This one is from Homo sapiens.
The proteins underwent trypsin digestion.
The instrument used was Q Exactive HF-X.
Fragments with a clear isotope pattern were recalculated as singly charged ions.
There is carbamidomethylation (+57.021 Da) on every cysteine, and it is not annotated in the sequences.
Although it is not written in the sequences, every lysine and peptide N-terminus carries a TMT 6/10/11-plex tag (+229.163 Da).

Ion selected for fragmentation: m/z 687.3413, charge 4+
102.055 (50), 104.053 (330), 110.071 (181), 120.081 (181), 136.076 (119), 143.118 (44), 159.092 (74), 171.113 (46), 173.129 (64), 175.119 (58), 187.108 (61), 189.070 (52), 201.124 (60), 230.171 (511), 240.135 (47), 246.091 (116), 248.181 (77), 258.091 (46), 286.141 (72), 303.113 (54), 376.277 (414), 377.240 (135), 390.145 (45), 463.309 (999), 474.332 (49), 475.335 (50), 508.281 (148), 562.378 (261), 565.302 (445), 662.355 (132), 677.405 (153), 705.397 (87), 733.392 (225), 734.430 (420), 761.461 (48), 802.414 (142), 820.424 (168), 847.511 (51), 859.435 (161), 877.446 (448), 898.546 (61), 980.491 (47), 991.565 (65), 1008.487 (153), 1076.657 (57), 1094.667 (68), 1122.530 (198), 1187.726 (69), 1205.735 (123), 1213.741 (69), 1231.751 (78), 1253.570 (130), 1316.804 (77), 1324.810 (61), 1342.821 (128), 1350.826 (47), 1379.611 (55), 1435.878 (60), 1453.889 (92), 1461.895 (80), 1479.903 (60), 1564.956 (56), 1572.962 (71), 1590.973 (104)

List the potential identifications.
FMGPASGMNMSGMGGLGSLGDVSK
Assignment confidence: 0.99

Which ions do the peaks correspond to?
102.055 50 unassigned
104.053 330 M immonium
110.071 181 unassigned
120.081 181 F immonium
136.076 119 unassigned
143.118 44 internal-GL-CO
159.092 74 unassigned
171.113 46 internal-GL
173.129 64 internal-SL-CO
175.119 58 unassigned
187.108 61 internal-VS
189.070 52 internal-MG
201.124 60 internal-SL
230.171 511 intact tag
240.135 47 unassigned
246.091 116 internal-MN
248.181 77 unassigned
258.091 46 unassigned
286.141 72 internal-LGD
303.113 54 internal-GMN
376.277 414 y1
377.240 135 b1
390.145 45 internal-SGMN
463.309 999 y2
474.332 49 unassigned
475.335 50 unassigned
508.281 148 b2
562.378 261 y3
565.302 445 b3
662.355 132 b4
677.405 153 y4
705.397 87 a5
733.392 225 b5
734.430 420 y5
761.461 48 unassigned
802.414 142 b6-H2O
820.424 168 b6
847.511 51 y6
859.435 161 b7-H2O
877.446 448 b7
898.546 61 unassigned
980.491 47 a8
991.565 65 y8
1008.487 153 b8
1076.657 57 unassigned
1094.667 68 unassigned
1122.530 198 b9
1187.726 69 unassigned
1205.735 123 unassigned
1213.741 69 unassigned
1231.751 78 unassigned
1253.570 130 b10
1316.804 77 unassigned
1324.810 61 unassigned
1342.821 128 unassigned
1350.826 47 unassigned
1379.611 55 b12-H2O
1435.878 60 unassigned
1453.889 92 unassigned
1461.895 80 unassigned
1479.903 60 unassigned
1564.956 56 unassigned
1572.962 71 unassigned
1590.973 104 unassigned